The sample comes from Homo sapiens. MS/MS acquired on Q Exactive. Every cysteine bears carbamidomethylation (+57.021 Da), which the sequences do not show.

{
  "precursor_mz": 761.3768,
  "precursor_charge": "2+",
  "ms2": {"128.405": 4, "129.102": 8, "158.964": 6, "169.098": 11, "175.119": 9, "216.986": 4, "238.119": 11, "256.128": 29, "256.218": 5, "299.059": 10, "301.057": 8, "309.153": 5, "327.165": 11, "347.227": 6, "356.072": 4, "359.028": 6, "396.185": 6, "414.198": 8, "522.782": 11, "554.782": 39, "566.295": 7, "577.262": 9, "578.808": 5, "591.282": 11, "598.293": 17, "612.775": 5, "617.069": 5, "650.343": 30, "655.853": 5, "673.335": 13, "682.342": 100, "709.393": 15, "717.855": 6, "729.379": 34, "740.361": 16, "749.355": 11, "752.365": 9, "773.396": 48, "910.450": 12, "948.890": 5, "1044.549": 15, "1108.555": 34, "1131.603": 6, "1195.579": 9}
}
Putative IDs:
1. SAPASPTHPGLM[+15.9949]SPR (almost certain, 99%)
Modified residues: oxidation on M12
Chemical formula: C64H104N20O21S
Calculated monoisotopic mass: 1520.7406 Da
Matched intensity: 82%
Bond coverage: 8 of 14
Observed mass: 1520.739 Da
Explained peaks: 169.098 [int AP], 175.119 [y1], 238.119 [b3-18], 256.128 [b3], 309.153 [b4-18], 327.165 [b4], 396.185 [b5-18], 414.198 [b5], 522.782 [y10-64^2+], 554.782 [y10^2+], 566.295 [y11-64^2+], 591.282 [int PASPTH], 598.293 [y11^2+], 650.343 [y13-64^2+], 673.335 [y13-18^2+], 682.342 [y13^2+], 709.393 [y7-64], 717.855 [y14^2+], 729.379 [precursor-64^2+], 749.355 [b8], 752.365 [precursor-18^2+], 773.396 [y7], 910.450 [y8], 1044.549 [y10-64], 1108.555 [y10], 1195.579 [y11]